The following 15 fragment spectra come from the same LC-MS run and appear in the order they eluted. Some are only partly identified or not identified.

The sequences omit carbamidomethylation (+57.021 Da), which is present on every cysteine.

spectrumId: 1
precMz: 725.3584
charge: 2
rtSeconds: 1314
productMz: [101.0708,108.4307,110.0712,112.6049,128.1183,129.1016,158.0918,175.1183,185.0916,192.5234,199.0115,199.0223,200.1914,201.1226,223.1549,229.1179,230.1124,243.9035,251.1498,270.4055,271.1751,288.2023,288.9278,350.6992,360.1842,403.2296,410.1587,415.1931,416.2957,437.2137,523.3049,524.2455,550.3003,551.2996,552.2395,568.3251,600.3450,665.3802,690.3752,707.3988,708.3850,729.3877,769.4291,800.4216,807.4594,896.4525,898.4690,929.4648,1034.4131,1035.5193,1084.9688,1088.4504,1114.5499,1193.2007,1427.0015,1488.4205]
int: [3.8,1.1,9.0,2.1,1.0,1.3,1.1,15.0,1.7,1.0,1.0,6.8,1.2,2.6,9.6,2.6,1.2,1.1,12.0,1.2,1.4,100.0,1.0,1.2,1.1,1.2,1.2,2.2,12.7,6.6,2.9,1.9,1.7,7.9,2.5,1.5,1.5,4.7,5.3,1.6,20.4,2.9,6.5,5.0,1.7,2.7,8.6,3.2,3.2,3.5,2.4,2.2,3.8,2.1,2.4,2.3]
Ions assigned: imm. H 110.0712; y_1-H2O 129.1016; a_2 201.1226; b_2 229.1179; y_3 416.2957; a_5 524.2455; b_5 552.2395; y_6 769.4291; y_7 898.4690; b_9 1034.4131; y_8 1035.5193
Candidate: DLDAHETHDIRK (probable)
Monoisotopic mass: 1448.7008 Da
Explained intensity: 18%
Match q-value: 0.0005
Neutral mass: 1448.702 Da

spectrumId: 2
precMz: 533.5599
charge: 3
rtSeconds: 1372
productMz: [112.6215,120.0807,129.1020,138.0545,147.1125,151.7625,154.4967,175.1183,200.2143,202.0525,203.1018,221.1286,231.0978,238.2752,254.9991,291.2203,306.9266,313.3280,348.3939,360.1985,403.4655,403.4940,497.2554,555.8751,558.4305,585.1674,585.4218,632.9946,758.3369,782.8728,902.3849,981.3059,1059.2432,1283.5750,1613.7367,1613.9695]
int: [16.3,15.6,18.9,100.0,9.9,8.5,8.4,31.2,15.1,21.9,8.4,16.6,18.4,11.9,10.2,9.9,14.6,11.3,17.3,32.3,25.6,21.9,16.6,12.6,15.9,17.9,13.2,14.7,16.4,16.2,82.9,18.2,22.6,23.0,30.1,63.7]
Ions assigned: imm. F 120.0807; y_1 175.1183; y_4 360.1985; y_5 497.2554; y_7 758.3369; y_9 902.3849
Candidate: AM(ox)TETFGSTCHGAGR (probable)
Monoisotopic mass: 1597.6613 Da
Explained intensity: 24%
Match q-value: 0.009
Source protein: RNA-splicing ligase RtcB homolog (A0A3Q0KHV1)
Location: 418-432
Neutral mass: 1597.658 Da

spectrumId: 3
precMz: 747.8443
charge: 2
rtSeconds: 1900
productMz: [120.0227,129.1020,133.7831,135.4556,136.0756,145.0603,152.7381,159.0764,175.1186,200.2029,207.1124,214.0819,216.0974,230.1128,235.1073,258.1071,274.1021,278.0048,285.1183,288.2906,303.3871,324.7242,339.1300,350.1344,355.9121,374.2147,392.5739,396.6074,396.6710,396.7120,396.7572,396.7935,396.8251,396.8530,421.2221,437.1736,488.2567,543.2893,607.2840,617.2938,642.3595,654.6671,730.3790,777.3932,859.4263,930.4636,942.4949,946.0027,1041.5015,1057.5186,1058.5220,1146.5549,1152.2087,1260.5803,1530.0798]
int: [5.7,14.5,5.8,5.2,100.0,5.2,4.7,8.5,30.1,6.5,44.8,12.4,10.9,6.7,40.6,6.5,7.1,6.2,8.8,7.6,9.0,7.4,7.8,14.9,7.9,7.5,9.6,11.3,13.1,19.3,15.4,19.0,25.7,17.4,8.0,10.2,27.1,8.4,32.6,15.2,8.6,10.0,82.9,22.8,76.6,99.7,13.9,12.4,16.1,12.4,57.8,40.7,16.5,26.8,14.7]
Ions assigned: imm. Y 136.0756; y_1 175.1186; a_2 207.1124; int. SQ 216.0974; b_2 235.1073; int. ADS 274.1021; b_3 350.1344; y_3 374.2147; y_4 488.2567; y_5 617.2938; y_6 730.3790; y_7 859.4263; y_8 930.4636; y_9-NH3 1041.5015; y_9 1058.5220; y_11 1260.5803
Candidate: YADSQAELENAQR (confident)
Monoisotopic mass: 1493.6746 Da
Explained intensity: 58%
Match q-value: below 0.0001
Neutral mass: 1493.674 Da

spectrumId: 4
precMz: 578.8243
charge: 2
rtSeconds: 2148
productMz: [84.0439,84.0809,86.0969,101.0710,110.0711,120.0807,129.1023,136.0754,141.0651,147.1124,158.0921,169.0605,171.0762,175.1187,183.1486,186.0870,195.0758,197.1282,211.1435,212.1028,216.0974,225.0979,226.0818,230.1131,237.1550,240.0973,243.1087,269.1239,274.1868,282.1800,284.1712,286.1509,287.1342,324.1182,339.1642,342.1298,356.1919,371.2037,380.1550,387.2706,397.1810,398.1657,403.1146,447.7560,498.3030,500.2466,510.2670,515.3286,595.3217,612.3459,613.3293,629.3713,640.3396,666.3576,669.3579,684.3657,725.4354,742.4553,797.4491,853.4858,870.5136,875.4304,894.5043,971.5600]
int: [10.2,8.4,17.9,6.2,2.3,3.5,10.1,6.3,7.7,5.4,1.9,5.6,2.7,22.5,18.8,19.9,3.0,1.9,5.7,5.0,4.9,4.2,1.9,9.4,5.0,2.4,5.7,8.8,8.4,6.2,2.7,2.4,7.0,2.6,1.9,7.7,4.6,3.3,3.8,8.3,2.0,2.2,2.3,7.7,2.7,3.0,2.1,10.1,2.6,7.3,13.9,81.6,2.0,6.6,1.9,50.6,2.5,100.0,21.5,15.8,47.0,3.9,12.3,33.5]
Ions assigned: imm. Q-NH3 84.0439; imm. L/I 86.0969; imm. Q 101.0710; a_2 158.0921; b_2-NH3 169.0605; y_1 175.1187; b_2 186.0870; int. TQ-H2O 212.1028; int. NT 216.0974; int. TQ 230.1131; int. NQ 243.1087; b_3-H2O 269.1239; y_2 274.1868; b_3 287.1342; int. QIN 356.1919; y_3 387.2706; b_4-H2O 397.1810; b_4-NH3 398.1657; y_4-NH3 498.3030; b_5-H2O 510.2670; y_4 515.3286; y_5-NH3 612.3459; y_5 629.3713; y_6-NH3 725.4354; y_6 742.4553; y_7-NH3 853.4858; y_7 870.5136; y_8 971.5600
Candidate: ANTQINQLVR (confident)
Monoisotopic mass: 1155.6360 Da
Explained intensity: 65%
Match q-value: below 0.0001
Source protein: Dynactin subunit 1 (A0A3Q0KPL2)
Location: 601-610
Neutral mass: 1155.634 Da

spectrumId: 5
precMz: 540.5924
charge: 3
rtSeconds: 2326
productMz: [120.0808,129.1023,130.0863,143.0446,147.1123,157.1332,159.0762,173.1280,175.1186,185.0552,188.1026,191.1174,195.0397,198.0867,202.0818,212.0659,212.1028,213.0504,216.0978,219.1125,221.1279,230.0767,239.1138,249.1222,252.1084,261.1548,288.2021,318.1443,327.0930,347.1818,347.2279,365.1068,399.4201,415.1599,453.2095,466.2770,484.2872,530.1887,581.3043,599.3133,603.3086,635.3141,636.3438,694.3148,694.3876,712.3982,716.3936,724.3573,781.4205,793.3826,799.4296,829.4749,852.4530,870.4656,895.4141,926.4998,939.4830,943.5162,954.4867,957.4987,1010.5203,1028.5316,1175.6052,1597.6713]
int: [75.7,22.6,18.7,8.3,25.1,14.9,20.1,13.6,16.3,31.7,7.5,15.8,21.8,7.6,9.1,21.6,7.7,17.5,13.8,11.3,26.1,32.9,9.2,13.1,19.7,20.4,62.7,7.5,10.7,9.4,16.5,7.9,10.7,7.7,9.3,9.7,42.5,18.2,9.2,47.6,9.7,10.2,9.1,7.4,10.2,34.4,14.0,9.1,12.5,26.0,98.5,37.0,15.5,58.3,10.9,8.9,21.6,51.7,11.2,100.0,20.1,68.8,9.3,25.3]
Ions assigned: imm. F 120.0808; y_1-H2O 129.1023; y_1-NH3 130.0863; y_1 147.1123; int. AS 159.0762; int. NT-CO 188.1026; int. FA-CO 191.1174; int. NT-H2O 198.0867; a_2 202.0818; b_2-H2O 212.0659; b_2-NH3 213.0504; int. NT 216.0978; int. FA 219.1125; int. TF-CO 221.1279; b_2 230.0767; int. HT 239.1138; int. TF 249.1222; b_3-NH3 327.0930; y_3 347.2279; int. SLDH 453.2095; y_4-H2O 466.2770; y_4 484.2872; y_5-H2O 581.3043; y_5 599.3133; y_6-H2O 694.3876; y_6 712.3982; y_7-H2O 781.4205; y_7 799.4296; y_8-H2O 852.4530; y_8 870.4656; y_9-H2O 939.4830; y_9 957.4987; y_10-H2O 1010.5203; y_10 1028.5316; y_11 1175.6052
Candidate: DNNTFASASLDHTVK (confident)
Monoisotopic mass: 1618.7587 Da
Explained intensity: 65%
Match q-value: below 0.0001
Source protein: Beta'-coat protein (A0A3Q0KCM5)
Location: 154-168
Neutral mass: 1618.755 Da
Probably co-isolated: HNLLEADIR [z=2] - y_1 175.1186; b_2 252.1084; y_2 288.2021; y_5 603.3086; y_6 716.3936; b_7 793.3826; y_7 829.4749; y_8 943.5162

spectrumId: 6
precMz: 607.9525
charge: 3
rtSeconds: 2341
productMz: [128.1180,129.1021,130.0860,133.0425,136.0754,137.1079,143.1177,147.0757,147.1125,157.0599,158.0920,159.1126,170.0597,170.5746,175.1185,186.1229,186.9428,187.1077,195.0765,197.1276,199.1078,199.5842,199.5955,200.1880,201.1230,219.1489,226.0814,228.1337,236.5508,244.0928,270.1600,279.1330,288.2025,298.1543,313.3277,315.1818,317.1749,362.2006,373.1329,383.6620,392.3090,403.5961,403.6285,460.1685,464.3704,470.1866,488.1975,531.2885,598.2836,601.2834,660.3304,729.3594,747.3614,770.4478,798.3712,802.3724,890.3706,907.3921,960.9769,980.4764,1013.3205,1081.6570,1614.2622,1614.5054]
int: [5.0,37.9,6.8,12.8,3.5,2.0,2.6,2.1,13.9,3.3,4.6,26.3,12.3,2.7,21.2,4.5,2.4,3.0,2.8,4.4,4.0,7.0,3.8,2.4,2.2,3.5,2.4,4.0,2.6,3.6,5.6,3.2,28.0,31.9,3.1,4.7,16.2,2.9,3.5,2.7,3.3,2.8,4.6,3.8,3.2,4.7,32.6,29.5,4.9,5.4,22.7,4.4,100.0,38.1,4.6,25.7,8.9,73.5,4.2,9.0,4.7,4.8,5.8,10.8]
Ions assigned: imm. C(cam) 133.0425; b_2++ 158.0920; y_1 175.1185; int. PT 199.1078; int. EN-H2O 226.0814; int. EN 244.0928; y_2 288.2025; b_2-NH3 298.1543; b_2 315.1818; int. ENE 373.1329; int. SENE 460.1685; int. PTSSD 488.1975; y_4 531.2885; int. PTSSDL 601.2834; y_5 660.3304; y_6 747.3614; b_7 802.3724; y_7-NH3 890.3706; y_7 907.3921
Candidate: WKPTSSDLCSENEIR (confident)
Monoisotopic mass: 1820.8363 Da
Explained intensity: 58%
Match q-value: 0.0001
Source protein: Titin (A0A5K4F423)
Location: 2517-2531
Neutral mass: 1820.836 Da

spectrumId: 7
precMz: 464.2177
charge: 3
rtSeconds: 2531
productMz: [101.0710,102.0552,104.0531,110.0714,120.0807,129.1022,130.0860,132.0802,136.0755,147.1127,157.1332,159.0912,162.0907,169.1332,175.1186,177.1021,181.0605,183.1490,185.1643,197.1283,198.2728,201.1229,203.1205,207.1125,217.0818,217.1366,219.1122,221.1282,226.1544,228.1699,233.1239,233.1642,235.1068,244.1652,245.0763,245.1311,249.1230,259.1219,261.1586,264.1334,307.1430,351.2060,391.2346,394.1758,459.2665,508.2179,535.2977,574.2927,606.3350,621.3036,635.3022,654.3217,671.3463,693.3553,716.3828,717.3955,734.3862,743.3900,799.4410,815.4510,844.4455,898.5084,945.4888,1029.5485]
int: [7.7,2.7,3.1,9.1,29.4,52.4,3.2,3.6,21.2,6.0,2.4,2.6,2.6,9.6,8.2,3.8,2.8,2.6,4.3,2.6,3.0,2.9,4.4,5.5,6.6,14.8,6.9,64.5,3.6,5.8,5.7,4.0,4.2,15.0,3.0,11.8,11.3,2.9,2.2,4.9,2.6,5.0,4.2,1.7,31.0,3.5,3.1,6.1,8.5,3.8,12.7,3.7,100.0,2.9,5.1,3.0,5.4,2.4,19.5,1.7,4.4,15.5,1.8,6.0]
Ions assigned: imm. Q 101.0710; imm. E 102.0552; imm. H 110.0714; imm. F 120.0807; y_1-H2O 129.1022; y_1-NH3 130.0860; y_1 147.1127; a_2 217.0818; b_2 245.0763; y_2 307.1430; y_3 394.1758; y_4 508.2179; y_5 621.3036; y_6-H2O 716.3828; y_6 734.3862
Candidate: DEQFHLLNSCK (probable)
Monoisotopic mass: 1389.6347 Da
Explained intensity: 23%
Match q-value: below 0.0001
Neutral mass: 1389.631 Da

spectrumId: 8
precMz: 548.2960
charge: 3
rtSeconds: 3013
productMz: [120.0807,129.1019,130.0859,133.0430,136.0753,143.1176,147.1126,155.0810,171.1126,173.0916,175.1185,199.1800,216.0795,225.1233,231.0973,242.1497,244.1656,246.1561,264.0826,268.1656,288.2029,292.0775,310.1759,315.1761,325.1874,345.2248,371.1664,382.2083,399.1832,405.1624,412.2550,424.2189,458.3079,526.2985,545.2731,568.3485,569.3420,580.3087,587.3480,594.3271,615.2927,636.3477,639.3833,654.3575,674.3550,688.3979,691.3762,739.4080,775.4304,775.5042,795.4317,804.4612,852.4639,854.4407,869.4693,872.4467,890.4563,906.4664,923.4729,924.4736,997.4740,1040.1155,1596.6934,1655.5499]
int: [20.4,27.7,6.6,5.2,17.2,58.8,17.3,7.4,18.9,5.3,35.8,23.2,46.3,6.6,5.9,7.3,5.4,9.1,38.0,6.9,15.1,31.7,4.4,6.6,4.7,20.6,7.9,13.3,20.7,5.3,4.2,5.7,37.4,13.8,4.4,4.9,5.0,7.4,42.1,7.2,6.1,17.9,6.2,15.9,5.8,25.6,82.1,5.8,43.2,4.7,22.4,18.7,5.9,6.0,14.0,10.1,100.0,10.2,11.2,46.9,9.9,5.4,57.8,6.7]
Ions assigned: y_1 175.1185; b_2-NH3 225.1233; b_2 242.1497; y_2 246.1561; y_3 345.2248; b_4 412.2550; y_4 458.3079; b_5 526.2985; y_5-H2O 569.3420; b_6-NH3 580.3087; y_5 587.3480; b_7-H2O 636.3477; b_7 654.3575; y_6 688.3979; y_7 775.4304; y_8-H2O 872.4467; y_8 890.4563
Candidate: QLAVNAGVDSTELVAR (confident)
Monoisotopic mass: 1641.8686 Da
Explained intensity: 34%
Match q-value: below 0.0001
Neutral mass: 1641.866 Da
Probably co-isolated: CMLPGLNYK [z=2] - y_1 147.1126; b_2 292.0775; y_2 310.1759; b_3 405.1624; y_3 424.2189; y_5 594.3271; y_6 691.3762; y_7 804.4612

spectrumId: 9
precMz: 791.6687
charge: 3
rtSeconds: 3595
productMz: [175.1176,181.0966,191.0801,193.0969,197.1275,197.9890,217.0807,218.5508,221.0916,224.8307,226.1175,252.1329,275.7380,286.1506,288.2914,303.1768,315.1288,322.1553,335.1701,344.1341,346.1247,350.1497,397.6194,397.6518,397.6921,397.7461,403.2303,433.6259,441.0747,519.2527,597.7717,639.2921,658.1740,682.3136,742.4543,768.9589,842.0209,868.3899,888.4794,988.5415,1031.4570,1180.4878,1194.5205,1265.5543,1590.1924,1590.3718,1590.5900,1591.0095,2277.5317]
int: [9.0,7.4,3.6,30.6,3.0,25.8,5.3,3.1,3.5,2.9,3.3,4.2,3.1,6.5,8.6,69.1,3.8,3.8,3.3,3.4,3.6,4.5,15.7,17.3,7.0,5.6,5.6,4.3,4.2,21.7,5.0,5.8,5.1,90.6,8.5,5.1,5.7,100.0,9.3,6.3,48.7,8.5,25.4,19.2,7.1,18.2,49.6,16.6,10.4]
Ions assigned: y_1 175.1176; a_2 193.0969; int. SE 217.0807; b_2 221.0916; y_2-NH3 286.1506; y_2 303.1768; int. YW-CO 322.1553; int. SEE 346.1247; int. YW 350.1497; y_4 519.2527; y_5 682.3136; y_6 868.3899; y_7 1031.4570; y_8 1194.5205; y_9 1265.5543
Candidate: GYQSEETDPTAYYWYTDQR (confident)
Monoisotopic mass: 2371.9869 Da
Explained intensity: 60%
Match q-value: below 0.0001
Source protein: Asparagine--tRNA ligase, cytoplasmic (G4LWW1)
Location: 483-501
Neutral mass: 2371.984 Da

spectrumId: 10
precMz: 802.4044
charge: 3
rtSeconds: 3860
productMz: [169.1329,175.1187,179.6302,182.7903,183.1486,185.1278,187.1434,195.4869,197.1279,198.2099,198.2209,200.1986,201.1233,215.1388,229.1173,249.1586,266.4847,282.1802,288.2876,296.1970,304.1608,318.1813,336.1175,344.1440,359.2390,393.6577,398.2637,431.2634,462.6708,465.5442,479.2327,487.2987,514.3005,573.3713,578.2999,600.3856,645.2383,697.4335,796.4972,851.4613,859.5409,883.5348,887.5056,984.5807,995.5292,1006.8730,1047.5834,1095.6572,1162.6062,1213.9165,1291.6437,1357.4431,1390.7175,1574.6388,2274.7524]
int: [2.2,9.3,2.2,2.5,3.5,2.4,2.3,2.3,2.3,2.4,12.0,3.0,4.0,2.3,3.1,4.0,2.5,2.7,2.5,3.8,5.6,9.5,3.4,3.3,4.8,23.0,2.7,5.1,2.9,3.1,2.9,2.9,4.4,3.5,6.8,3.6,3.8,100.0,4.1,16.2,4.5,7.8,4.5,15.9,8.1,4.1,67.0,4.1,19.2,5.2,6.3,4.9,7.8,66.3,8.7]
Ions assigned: y_1 175.1187; int. PLA 282.1802; b_3 318.1813; b_4 431.2634; y_4 487.2987; b_5-CH4SO 514.3005; b_5 578.2999; y_5 600.3856; int. PTESDD 645.2383; y_6 697.4335; y_7 796.4972; y_8 883.5348; y_9 984.5807
Candidate: AVFLM(ox)PTESDDAQTSVPLALQR (probable)
Monoisotopic mass: 2404.1944 Da
Explained intensity: 34%
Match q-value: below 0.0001
Source protein: Ubiquitin carboxyl-terminal hydrolase 7 (A0A3Q0KIU5)
Location: 275-296
Neutral mass: 2404.191 Da
Probably co-isolated: LTVEDPVSLEYIAR [z=2] - b_2 215.1388; y_3 359.2390; y_7 851.4613; y_9 1047.5834; y_10 1162.6062; y_11 1291.6437; y_12 1390.7175

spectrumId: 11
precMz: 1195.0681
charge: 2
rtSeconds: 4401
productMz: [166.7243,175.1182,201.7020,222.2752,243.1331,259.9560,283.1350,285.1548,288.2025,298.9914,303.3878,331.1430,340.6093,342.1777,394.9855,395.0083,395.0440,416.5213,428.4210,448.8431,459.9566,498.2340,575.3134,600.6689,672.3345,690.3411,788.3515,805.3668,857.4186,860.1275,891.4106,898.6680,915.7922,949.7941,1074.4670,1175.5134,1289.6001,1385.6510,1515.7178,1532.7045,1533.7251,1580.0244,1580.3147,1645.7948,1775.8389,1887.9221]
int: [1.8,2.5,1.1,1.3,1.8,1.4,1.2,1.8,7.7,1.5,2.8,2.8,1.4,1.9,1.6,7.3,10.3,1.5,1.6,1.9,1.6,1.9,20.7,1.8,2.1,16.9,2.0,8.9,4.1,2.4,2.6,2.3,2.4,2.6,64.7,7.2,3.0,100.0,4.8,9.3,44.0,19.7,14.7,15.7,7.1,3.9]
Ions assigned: y_1 175.1182; int. LE 243.1331; b_3 285.1548; y_2 288.2025; int. GCL 331.1430; b_4 342.1777; y_5 575.3134; y_6-H2O 672.3345; y_6 690.3411; y_7 805.3668; b_8 857.4186; y_10 1074.4670; y_11 1175.5134; y_13 1385.6510; y_15 1645.7948; y_17 1887.9221
Candidate: VGQGCLELFPLTPGDDDSAELR (confident)
Monoisotopic mass: 2388.1267 Da
Explained intensity: 62%
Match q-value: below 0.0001
Neutral mass: 2388.122 Da

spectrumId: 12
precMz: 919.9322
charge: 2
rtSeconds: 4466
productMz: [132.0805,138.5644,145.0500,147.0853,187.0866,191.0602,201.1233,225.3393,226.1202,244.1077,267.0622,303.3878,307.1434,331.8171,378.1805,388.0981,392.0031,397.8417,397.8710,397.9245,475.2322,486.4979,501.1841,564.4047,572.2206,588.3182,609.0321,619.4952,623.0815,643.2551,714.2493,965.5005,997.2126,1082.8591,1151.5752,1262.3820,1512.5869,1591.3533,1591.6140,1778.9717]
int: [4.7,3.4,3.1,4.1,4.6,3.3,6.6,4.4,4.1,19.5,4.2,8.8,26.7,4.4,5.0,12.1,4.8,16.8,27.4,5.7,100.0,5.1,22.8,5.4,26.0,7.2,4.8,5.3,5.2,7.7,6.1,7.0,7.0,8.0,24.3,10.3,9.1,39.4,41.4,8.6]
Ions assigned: b_2 244.1077; y_2 307.1434; y_3 378.1805; y_4 475.2322; y_5 588.3182; y_10 1151.5752
Candidate: GWTDEVGEYLTLPACK (probable)
Monoisotopic mass: 1837.8557 Da
Explained intensity: 35%
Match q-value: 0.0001
Source protein: acid phosphatase (G4VLJ3)
Location: 356-371
Neutral mass: 1837.850 Da

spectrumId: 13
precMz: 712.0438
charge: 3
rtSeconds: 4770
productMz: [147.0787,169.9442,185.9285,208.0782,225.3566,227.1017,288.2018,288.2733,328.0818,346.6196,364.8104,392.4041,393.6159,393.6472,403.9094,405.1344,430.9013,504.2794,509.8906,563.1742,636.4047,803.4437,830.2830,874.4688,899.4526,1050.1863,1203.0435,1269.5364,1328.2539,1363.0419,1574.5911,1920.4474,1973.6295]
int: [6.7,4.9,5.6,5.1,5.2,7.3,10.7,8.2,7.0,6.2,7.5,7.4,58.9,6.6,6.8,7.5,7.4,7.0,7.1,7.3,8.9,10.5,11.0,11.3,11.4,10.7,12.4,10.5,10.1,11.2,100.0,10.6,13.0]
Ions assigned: y_2 288.2018; y_4 504.2794; b_8 803.4437; y_7 874.4688
Candidate: AYTVTGIPEINTAWLSEIR (possible)
Neutral mass: 2133.110 Da

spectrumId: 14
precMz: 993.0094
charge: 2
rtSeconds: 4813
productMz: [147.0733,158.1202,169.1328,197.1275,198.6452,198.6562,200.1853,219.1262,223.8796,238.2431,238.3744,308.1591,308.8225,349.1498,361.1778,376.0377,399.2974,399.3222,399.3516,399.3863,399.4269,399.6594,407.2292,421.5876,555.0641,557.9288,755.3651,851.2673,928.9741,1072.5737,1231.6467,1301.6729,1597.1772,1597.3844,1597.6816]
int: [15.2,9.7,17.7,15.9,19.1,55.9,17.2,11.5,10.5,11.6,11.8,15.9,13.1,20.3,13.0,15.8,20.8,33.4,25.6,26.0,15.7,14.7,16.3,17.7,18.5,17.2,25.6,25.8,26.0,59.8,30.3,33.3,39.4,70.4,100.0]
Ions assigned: b_3 308.1591; b_4 407.2292; b_7 755.3651; y_17-NH3++ 928.9741; y_9 1072.5737; y_12 1301.6729
Candidate: (pyro)-QVPVYNAASPSPLLNFER (probable)
Monoisotopic mass: 1984.0054 Da
Explained intensity: 20%
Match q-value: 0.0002
Source protein: RGS domain-containing protein (G4LX25)
Location: 220-237
Neutral mass: 1984.004 Da

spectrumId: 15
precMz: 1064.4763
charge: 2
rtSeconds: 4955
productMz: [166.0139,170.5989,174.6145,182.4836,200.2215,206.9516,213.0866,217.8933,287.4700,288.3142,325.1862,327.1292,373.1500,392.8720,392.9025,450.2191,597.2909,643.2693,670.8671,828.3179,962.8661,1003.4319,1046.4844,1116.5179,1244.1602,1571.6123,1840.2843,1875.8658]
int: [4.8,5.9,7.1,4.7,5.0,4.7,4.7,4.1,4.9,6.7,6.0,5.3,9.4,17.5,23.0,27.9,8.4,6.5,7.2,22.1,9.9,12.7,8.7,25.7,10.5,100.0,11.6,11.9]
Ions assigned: int. NPD 327.1292; b_3 373.1500; y_4 450.2191; y_5 597.2909; b_7 828.3179; y_8 1003.4319; y_9 1116.5179
Candidate: (pyro)-QFNPDNEALINEYFSSEK (probable)
Monoisotopic mass: 2126.9433 Da
Explained intensity: 30%
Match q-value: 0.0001
Source protein: Uncharacterized protein (A0A5K4F889)
Location: 11-28
Neutral mass: 2126.938 Da

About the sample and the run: Organism: Schistosoma mansoni. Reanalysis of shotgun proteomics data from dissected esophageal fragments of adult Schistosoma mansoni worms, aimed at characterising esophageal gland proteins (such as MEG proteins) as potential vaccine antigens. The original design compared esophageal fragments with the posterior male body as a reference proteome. Experimental condition: material: esophageal fragment of adult worm; time: adult, 45 days after mouse infection. The proteins had been digested by trypsin. Instrument of acquisition: Q Exactive HF.